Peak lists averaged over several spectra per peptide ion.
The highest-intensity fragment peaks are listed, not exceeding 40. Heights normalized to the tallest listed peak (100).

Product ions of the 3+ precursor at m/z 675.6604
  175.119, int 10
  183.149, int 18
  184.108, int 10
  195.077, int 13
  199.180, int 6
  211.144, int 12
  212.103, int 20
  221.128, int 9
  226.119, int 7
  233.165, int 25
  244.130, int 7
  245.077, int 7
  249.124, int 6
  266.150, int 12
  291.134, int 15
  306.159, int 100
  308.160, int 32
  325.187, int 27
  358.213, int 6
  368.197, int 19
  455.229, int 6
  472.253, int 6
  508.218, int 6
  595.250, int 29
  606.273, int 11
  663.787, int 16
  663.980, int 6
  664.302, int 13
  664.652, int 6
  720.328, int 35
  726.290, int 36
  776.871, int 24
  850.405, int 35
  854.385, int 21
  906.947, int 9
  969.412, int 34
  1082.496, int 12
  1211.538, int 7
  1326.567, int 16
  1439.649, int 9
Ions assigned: y(1) (175.119), y(2) (306.159), y(4) (508.218), y(5) (595.250), y(6) (726.290), y(7) (854.385), y(8) (969.412), y(9) (1082.496), y(10) (1211.538), y(10)++ (606.273), y(11) (1326.567), y(11)++ (663.787), y(12) (1439.649), y(12)++ (720.328), y(13)++ (776.871), y(14)++ (850.405), y(15)++ (906.947), b(2)-H2O (195.077), b(3)-H2O (308.160), b(4)-H2O (455.229), int. PL-CO (183.149), int. PL (211.144), int. DK (244.130), int. DE (245.077), int. PLF (358.213)
What it could be:
- N(deam)PLFLLDEIDKMSSDMR, 0.99
Calculated monoisotopic mass: 2023.9595 Da | Bond coverage: 14 of 16 | Organism: Escherichia coli | Order not fixed by the main ion series: N1-P2, S14-D15

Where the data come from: Species: Escherichia coli. Note that fragmentation was by HCD.